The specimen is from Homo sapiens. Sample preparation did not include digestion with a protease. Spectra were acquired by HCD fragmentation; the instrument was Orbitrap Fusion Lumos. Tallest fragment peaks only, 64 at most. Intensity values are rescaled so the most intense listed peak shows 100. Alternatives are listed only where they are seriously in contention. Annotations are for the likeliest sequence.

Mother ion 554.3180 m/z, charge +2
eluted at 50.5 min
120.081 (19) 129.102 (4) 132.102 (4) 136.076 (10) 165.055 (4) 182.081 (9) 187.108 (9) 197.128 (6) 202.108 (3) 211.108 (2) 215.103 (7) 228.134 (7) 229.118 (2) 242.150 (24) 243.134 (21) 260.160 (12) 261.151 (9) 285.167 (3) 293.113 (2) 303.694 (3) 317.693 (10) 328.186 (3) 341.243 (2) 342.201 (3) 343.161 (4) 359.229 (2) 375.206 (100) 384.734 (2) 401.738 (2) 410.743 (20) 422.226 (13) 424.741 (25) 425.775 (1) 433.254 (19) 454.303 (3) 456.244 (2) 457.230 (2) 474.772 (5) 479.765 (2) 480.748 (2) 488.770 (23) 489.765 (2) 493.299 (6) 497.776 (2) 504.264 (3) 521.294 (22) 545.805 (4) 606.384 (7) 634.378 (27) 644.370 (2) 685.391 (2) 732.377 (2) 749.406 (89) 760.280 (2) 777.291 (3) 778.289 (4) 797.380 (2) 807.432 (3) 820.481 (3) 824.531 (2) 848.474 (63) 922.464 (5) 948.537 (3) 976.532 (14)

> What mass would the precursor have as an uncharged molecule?
Evaluating 2 × (m/z − 1.00728) gives 1106.621 Da.

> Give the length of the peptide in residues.
Residues: 9.

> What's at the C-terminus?
The residue is leucine or isoleucine (L/I).

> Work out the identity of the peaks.
y1 +I at 132.102 | y2 +Q at 260.160 | y3 +V at 359.229 | b2 +RQ at 285.167 | b3 +H at 422.226 | b4 +V at 521.294 | b4²⁺ at 261.151 | b5 +I at 634.378 | b5²⁺ at 317.693 | b6 +D at 749.406 | b6²⁺ at 375.206 | b7 +V at 848.474 | b7²⁺ at 424.741 | b8 +Q at 976.532 | b8²⁺ at 488.770 | y2-H2O at 242.150 | y2-NH3 at 243.134 | y3-NH3 at 342.201 | y4-H2O at 456.244 | y4-NH3 at 457.230 | b4-NH3 at 504.264 | b6-NH3 at 732.377 | b8-H2O²⁺ at 479.765 | a4 at 493.299 | a5 at 606.384 | a7 at 820.481 | a8 at 948.537 | p-NH3²⁺ at 545.805 | DV-CO internal at 187.108 | DV internal at 215.103 | VQ internal at 228.134 | ID internal at 229.118 | VID internal at 328.186 | DVQ internal at 343.161

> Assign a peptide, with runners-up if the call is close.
{"RQHVIDVQI": "99%"}

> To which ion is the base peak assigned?
The annotation at m/z 375.206 is b6²⁺, which stands for the first 6 residues (RQHVID), charge 2+.

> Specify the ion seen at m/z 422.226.
What appears at m/z 422.226 is b3, namely the first 3 residues (RQH), charge 1+.

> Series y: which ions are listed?
y1, y2 and y3.

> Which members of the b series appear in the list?
b2, b3, b4, b5, b6, b7 and b8.